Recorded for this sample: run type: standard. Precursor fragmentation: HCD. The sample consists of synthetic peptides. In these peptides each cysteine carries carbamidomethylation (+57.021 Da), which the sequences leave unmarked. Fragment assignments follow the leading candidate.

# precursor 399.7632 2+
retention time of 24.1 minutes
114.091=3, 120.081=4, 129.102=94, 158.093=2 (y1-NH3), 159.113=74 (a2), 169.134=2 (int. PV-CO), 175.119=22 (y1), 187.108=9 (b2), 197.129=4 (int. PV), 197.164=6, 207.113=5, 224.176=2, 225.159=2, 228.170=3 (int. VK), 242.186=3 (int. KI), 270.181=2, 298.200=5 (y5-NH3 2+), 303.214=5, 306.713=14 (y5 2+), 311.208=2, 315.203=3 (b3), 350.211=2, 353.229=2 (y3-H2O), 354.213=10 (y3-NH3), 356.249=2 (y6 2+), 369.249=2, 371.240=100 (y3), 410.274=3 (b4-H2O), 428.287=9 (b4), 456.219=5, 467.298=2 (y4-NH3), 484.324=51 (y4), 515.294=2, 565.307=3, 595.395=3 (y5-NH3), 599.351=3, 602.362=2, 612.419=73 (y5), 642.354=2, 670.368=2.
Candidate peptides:
1) SVKIPVR (0.99)
Chemical formula: C36H67N11O9; Precursor error: -0.6 ppm; Cleavages seen: 5 of 6; Neutral mass: 797.512 Da